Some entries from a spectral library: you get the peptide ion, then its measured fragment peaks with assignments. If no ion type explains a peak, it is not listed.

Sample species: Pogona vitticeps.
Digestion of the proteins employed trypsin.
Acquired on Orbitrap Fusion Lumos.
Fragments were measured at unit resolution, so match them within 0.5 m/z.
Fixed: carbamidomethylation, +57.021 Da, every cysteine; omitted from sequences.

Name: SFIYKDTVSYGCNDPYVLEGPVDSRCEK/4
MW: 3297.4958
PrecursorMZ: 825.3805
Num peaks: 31
207.21 222 a2
235.20 161 b2
348.29 106 b3
524.46 127 y9^2
592.41 84 y4
645.42 174 y11^2
679.41 219 y5
754.34 120 b6
776.67 153 y13^2 or y20-H2O^3
794.44 140 y6
855.52 179 b7
882.39 113 y15^2
893.52 96 y7
930.59 152 y16-H2O^2 or y24^3
936.59 120 b8-H2O
939.66 312 y16^2
954.63 174 b8
990.53 270 y8
1019.44 204 y17^2
1023.58 225 b9-H2O
1029.61 117 y9-H2O
1041.54 191 b9
1047.67 999 y9
1048.59 146 y9 isotope
1129.72 140 y19^2
1158.57 115 y10-H2O
1173.25 218 y20^2
1176.54 401 y10
1289.65 464 y11
1388.71 167 y12
1648.78 201 y14
How sure: 99%

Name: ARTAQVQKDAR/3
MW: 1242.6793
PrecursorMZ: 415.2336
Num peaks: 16
175.13 97 y1
211.11 72 b2-NH3
246.17 749 y2
264.74 158 b5^2
329.28 88 b3
358.81 106 y6^2
361.17 349 y3
400.25 368 b4
401.42 77 b4 isotope
489.32 529 y4
528.27 999 b5
529.40 79 b5 isotope
617.34 561 y5
627.36 487 b6
716.43 156 y6
755.39 196 b7
How sure: 99%

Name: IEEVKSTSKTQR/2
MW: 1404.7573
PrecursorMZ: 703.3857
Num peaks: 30
175.16 35 y1
215.18 65 a2
243.13 199 b2
372.24 403 b3
404.23 55 y3
443.31 73 a4
468.43 161 y8^2
471.27 145 b4
517.96 328 y9^2
532.46 52 y4
573.47 189 y10-H2O^2
582.51 432 y10^2
599.43 40 b5
619.51 242 y5
638.08 117 y11-H2O^2
646.88 305 y11^2
668.43 63 b6-H2O
694.63 364 precursor-H2O^2
720.43 202 y6
769.48 31 b7-H2O
789.51 42 y7-H2O
807.44 999 y7
856.53 31 b8-H2O
917.58 49 y8-H2O
935.52 753 y8
1002.58 38 b9
1034.61 244 y9
1163.66 226 y10
1231.69 60 b11
1292.63 41 y11
How sure: 99%

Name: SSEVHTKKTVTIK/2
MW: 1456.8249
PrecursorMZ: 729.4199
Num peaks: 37
260.13 79 y2
286.11 65 b3-H2O
304.25 119 b3
361.30 80 y3
512.30 86 a5
519.60 100 y9-H2O^2
528.44 312 y9^2
540.25 164 b5
561.43 76 y5
569.09 88 y10-H2O^2
578.01 277 y10^2
599.93 171 b11^2
623.41 51 b6-H2O
633.61 98 y11-H2O^2
641.36 143 b6
642.58 244 y11^2
656.54 520 b12^2
671.53 49 y6-H2O
686.07 55 y12^2
689.58 123 y6
720.65 999 precursor-H2O^2
751.55 32 b7-H2O
769.45 70 b7
817.66 175 y7
897.57 85 b8
900.67 39 y8-H2O
918.63 360 y8
998.60 47 b9
1037.72 69 y9-H2O
1055.68 346 y9
1079.63 98 b10-H2O
1097.66 146 b10
1154.79 52 y10
1180.64 94 b11-H2O
1198.70 114 b11
1293.72 51 b12-H2O
1311.76 147 b12
How sure: 99%